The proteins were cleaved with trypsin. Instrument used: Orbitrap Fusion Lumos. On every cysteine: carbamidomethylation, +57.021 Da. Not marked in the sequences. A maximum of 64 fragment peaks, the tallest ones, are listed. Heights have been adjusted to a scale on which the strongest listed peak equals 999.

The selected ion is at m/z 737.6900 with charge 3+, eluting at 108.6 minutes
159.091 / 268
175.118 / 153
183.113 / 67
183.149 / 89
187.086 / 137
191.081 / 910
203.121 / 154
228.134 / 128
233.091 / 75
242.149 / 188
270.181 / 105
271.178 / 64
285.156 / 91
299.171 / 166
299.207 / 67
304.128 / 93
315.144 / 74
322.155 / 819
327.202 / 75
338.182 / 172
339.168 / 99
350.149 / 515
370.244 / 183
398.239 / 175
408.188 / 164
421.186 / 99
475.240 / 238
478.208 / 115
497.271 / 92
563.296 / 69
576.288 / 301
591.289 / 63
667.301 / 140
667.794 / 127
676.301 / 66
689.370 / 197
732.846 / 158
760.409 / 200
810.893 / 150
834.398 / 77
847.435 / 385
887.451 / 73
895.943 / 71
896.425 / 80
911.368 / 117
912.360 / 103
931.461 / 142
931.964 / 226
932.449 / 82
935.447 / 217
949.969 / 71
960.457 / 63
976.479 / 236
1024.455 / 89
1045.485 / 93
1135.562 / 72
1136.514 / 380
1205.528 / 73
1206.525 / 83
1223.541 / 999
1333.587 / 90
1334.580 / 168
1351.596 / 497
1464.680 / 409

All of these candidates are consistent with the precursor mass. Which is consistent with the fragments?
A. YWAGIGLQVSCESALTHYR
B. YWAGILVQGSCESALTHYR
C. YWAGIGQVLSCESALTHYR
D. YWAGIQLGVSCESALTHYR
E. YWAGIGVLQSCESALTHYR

YWAGIGVLQSCESALTHYR, labeled E.

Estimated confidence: near certain
Matched peaks: {"y(1)": 175.118, "y(2)": 338.182, "y(3)": 475.240, "y(4)": 576.288, "y(5)": 689.370, "y(6)": 760.409, "y(7)": 847.435, "y(8)": 976.479, "y(9)": 1136.514, "y(10)": 1223.541, "y(11)": 1351.596, "y(11)++": 676.301, "y(12)": 1464.680, "y(12)++": 732.846, "y(14)++": 810.893, "y(16)++": 895.943, "y(17)++": 931.461, "b(2)": 350.149, "b(3)": 421.186, "b(4)": 478.208, "b(5)": 591.289, "y(10)-H2O": 1205.528, "y(10)-NH3": 1206.525, "y(11)-H2O": 1333.587, "y(11)-NH3": 1334.580, "y(11)-H2O++": 667.301, "y(11)-NH3++": 667.794, "a(2)": 322.155, "a(5)": 563.296, "int(GIG)": 228.134, "int(LQ)": 242.149, "int(IGV)": 270.181, "int(AGIG)": 299.171, "int(WAG)": 315.144, "int(GIGV)": 327.202, "int(GVLQ)": 398.239, "imm(W)": 159.091, "y(17)++ iso1": 931.964}